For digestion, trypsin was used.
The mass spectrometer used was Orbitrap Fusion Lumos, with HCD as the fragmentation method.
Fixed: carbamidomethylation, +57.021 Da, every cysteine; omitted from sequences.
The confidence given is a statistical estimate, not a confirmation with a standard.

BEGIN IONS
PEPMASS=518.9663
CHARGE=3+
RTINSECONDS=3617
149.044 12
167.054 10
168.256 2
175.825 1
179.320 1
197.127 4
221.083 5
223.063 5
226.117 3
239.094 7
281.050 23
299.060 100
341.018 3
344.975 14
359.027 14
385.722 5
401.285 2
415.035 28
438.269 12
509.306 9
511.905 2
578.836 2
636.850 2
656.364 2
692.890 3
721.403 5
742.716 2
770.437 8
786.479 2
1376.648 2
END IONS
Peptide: LGLDAALDKAADLLR
Reliability: high
Formula: C68H119N19O22; Calculated mass: 1553.8777 Da; Precursor error: -0.4 ppm; Explained intensity: 5%; Bonds covered: 5 of 14; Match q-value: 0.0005; Measured neutral mass: 1553.877 Da
Peak identities: 401.285: y3 | 786.479: y7 | 578.836: y11^2 | 692.890: y13^2 | 721.403: y14^2